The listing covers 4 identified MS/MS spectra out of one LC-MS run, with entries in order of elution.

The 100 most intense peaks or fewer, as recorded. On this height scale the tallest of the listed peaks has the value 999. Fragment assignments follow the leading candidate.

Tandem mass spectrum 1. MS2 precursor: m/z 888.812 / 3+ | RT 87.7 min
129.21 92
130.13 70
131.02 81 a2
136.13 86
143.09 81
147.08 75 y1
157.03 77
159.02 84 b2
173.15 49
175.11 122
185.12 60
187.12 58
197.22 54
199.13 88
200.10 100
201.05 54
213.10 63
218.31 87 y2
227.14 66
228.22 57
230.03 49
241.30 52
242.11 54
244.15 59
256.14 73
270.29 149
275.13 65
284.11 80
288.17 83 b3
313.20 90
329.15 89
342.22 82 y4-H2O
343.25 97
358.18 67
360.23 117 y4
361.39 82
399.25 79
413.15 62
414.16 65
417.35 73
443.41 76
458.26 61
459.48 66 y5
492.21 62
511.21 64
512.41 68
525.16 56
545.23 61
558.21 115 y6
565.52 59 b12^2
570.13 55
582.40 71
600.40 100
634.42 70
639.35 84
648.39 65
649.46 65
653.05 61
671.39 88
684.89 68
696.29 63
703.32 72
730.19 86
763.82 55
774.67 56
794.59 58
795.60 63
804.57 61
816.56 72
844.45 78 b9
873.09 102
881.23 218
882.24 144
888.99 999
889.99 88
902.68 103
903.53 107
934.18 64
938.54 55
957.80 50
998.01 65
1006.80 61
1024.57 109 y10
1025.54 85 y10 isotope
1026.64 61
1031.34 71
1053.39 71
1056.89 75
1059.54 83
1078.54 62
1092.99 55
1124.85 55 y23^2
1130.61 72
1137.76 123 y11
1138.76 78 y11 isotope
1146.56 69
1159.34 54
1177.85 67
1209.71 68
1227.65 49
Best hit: ASEEGSGIILTADGLILTNNHVVAAAK (0.90)
Monoisotopic mass: 2663.4130 Da
Bond coverage: 12 of 26
Source protein: Peptidase S1 and S6, chymotrypsin/Hap (MSMEG_5486, A0R3I6)

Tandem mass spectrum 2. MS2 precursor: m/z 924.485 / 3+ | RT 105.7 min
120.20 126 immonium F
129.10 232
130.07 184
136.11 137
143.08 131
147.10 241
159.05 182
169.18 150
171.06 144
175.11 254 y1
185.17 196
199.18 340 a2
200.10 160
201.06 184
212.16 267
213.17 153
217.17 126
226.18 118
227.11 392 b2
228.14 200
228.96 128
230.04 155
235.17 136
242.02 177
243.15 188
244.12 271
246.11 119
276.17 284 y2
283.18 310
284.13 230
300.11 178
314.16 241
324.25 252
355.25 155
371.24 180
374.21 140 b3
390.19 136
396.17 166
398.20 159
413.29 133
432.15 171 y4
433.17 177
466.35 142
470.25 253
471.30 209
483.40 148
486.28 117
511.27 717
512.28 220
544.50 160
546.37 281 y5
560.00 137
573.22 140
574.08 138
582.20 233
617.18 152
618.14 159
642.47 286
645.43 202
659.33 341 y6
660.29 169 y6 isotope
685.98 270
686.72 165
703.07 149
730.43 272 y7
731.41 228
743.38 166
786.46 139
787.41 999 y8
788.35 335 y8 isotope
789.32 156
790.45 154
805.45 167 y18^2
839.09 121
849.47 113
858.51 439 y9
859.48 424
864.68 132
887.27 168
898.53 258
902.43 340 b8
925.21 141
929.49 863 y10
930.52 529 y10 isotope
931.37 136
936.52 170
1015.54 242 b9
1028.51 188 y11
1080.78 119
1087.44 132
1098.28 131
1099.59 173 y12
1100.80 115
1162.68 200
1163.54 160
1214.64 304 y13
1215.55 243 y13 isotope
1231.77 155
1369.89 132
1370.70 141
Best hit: LIFQAAEELM(ox)PGGAIDAVAAGALNGVTR (0.99)
Monoisotopic mass: 2770.4324 Da
Bond coverage: 17 of 27

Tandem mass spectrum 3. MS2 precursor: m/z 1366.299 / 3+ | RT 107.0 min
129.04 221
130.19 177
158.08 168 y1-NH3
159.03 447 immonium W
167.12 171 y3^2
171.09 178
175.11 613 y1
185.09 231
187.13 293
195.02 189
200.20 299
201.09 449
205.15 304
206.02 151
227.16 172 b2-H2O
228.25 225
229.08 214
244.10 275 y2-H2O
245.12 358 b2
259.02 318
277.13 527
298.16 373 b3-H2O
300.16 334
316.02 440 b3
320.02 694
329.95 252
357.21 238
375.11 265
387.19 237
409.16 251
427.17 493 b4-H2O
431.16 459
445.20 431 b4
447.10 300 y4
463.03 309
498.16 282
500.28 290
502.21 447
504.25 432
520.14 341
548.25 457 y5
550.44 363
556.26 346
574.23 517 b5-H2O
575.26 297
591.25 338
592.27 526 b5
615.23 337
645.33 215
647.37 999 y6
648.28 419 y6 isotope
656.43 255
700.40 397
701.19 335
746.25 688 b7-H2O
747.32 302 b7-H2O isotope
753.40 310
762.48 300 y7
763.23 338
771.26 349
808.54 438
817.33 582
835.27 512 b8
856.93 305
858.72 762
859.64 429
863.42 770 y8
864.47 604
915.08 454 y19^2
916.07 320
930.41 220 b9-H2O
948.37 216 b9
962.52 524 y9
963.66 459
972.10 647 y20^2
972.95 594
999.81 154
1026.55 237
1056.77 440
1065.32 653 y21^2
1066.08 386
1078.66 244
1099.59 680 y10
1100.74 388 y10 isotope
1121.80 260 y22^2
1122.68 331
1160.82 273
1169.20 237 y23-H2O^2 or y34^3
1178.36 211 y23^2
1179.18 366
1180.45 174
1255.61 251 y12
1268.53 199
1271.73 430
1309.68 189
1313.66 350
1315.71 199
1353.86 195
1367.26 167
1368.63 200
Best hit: EDAEM(ox)GDALFGTTDSWLLWNLTGGTSGGVHVTDVTNASR (0.99)
Monoisotopic mass: 4095.8756 Da
Bond coverage: 21 of 38
Source protein: Glycerol kinase (glpK, I7FVN6)

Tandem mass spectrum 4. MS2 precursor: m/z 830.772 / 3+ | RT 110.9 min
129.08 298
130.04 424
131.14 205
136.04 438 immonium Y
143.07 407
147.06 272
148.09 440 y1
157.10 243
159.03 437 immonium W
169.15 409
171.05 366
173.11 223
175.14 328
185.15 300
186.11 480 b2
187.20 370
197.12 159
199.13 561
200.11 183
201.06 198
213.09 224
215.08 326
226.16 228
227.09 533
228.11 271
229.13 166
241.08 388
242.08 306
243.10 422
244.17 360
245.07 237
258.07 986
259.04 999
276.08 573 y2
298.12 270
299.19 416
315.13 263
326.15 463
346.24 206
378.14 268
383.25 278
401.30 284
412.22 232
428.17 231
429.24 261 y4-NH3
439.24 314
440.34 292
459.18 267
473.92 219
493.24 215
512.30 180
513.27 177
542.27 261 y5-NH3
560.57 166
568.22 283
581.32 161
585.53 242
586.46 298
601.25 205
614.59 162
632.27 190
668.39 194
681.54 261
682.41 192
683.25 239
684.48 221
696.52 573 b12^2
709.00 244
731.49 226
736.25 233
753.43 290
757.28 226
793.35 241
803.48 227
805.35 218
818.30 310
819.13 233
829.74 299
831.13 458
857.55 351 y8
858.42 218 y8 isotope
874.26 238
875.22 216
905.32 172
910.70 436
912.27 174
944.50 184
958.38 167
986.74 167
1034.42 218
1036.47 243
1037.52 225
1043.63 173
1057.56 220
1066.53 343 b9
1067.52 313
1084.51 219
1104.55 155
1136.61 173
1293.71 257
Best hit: GQYWIHPALPEVIENALLGLQE (0.90)
Monoisotopic mass: 2489.2955 Da
Bond coverage: 6 of 21
Source protein: Pyridine nucleotide-disulfide oxidoreductase dimerization region (gorA, I7G0D4)

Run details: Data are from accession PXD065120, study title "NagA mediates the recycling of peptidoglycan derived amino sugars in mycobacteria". The specimen is from Mycolicibacterium smegmatis. Sample details: material: whole cells; medium: Middlebrook 7H9; time: mid-exponential phase (OD600 0.8); genotype: nagA deletion mutant. Digestion enzyme: trypsin. The instrument in this experiment was Orbitrap Fusion. Fragment tolerance: 0.5 m/z.